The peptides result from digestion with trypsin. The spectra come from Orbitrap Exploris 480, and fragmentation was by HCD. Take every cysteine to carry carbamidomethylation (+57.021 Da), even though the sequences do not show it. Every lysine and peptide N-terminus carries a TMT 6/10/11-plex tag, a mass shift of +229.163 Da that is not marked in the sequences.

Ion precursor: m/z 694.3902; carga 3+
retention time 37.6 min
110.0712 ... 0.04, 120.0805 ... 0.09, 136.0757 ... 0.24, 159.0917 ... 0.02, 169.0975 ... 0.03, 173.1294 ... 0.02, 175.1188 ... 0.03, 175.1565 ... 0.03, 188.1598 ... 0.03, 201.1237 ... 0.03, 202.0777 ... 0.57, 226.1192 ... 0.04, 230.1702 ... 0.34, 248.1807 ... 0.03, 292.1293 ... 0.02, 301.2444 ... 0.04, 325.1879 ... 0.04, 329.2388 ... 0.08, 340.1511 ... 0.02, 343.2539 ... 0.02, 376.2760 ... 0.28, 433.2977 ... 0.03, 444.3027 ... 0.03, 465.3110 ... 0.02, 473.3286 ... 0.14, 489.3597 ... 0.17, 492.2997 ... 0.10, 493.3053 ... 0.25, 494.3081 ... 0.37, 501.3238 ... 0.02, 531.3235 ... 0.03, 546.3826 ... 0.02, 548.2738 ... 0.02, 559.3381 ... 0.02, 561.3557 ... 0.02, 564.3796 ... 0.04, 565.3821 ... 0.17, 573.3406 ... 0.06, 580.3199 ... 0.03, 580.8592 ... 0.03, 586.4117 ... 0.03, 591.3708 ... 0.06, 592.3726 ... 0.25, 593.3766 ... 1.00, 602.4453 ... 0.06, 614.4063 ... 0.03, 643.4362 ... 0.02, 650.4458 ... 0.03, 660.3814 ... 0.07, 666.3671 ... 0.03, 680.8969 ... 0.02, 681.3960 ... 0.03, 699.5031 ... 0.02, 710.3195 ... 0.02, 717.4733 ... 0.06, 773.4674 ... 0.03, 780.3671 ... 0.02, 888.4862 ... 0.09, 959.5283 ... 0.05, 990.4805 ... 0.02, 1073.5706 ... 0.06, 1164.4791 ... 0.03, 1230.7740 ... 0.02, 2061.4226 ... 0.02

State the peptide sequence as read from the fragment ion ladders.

A neutral mass of 2080.149 Da follows from the precursor at m/z 694.3902 with charge 3+.

Series: y; read from: C-terminus; start: water plus a proton (19.018):
y1 376.2760: +357.2582 = K(+229.16)
y2 489.3597: +113.0837 = L/I
y3 602.4453: +113.0856 = L/I
y4 717.4733: +115.0280 = D
From the end of the y ladder to the whole peptide (MH+): 1363.68 = a gap of unknown composition

Reading the b ions from the N-terminus, with a proton (1.007) as the start:
b2 444.3027: +443.2954 = possibly L/I + T, after taking off the terminal +229.16
b3 573.3406: +129.0379 = E
b4 660.3814: +87.0408 = S
b5 773.4674: +113.0860 = L/I
b6 888.4862: +115.0188 = D
b7 959.5283: +71.0421 = A
b8 1073.5706: +114.0423 = N

Given the precursor mass, the b ion at 1073.5706 and the y ion at 717.4733 break bonds that are 291.12 apart: possibly Q + Y

Partial sequence: (443.2954 Da)ESLDAN(291.12 Da)DLLK. L = Leu or Ile.

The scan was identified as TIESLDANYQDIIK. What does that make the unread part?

Gap 443.2954 -> (tmt)-TI (443.295)
Gap 291.12 -> YQ (291.122)
Its calculated mass is 2080.146 Da, and the precursor gives 2080.149.

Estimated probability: 98%
Fragment annotation: whole tag 230.1702, y1 376.2760, immonium Y 136.0757, y2 489.3597, b6 888.4862, b4 660.3814, b3 573.3406, y4 717.4733, y3 602.4453, b8 1073.5706, b7 959.5283, b5 773.4674, b2 444.3027